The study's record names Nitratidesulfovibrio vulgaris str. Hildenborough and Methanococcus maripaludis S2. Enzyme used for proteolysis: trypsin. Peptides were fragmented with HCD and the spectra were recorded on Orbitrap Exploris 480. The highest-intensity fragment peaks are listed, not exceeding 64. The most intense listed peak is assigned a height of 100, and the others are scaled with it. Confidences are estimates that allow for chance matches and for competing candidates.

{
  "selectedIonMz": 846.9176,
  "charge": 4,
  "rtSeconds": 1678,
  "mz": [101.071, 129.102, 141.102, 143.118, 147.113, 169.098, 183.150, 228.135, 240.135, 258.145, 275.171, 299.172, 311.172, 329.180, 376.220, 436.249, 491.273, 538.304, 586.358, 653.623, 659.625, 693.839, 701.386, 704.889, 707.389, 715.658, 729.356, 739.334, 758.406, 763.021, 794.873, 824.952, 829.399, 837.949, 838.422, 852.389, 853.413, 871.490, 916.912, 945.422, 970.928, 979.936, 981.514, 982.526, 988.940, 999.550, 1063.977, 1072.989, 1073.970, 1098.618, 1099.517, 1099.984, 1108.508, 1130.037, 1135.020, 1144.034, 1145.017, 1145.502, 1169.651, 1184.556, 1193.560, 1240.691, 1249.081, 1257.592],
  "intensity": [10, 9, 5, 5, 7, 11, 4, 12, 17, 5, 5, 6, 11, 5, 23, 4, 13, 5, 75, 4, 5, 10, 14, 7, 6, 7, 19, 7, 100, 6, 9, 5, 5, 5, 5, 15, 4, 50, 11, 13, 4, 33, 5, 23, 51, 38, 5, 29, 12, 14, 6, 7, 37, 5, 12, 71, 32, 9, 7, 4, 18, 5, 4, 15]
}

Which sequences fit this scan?
VGKDGIHGATFSSEAMDEGSPAAAVQIGDPITQK, probability 99%

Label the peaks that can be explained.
[(758.41, "y_7"), (586.36, "y_5"), (988.94, "b_20²⁺"), (871.49, "y_8"), (999.55, "y_9"), (1108.51, "b_23²⁺"), (979.94, "b_20-H2O²⁺"), (1072.99, "b_22²⁺"), (376.22, "y_3"), (982.53, "y_9-NH3"), (729.36, "b_15²⁺"), (1193.56, "b_25²⁺"), (240.14, "int(PAA)"), (1257.59, "b_26²⁺"), (852.39, "b_17²⁺"), (701.39, "y_6"), (1098.62, "y_10"), (491.27, "y_9-H2O²⁺"), (945.42, "b_19²⁺"), (1135.02, "b_24-H2O²⁺"), (228.14, "int(VQ)"), (169.10, "int(PA)"), (916.91, "b_18²⁺"), (311.17, "int(PAAA)"), (101.07, "imm(Q)"), (693.84, "b_14²⁺"), (129.10, "a_2"), (794.87, "b_16²⁺"), (147.11, "y_1"), (1169.65, "y_11"), (1099.98, "b_23-NH3²⁺"), (739.33, "b_23³⁺"), (704.89, "y_14²⁺"), (715.66, "b_22³⁺"), (1099.52, "y_22-NH3²⁺"), (707.39, "b_7"), (763.02, "b_24³⁺"), (299.17, "int(AVQ)"), (659.63, "b_20³⁺"), (258.15, "y_2-NH3"), (275.17, "y_2"), (141.10, "int(PA-CO)"), (538.30, "int(PAAAVQ)"), (1063.98, "b_22-H2O²⁺"), (1240.69, "y_12"), (1184.56, "b_25-H2O²⁺"), (436.25, "y_8²⁺"), (1249.08, "b_26-NH3²⁺")]

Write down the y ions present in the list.
y1, y2, y3, y5, y6, y7, y8, y9, y10, y11, y12 and y14.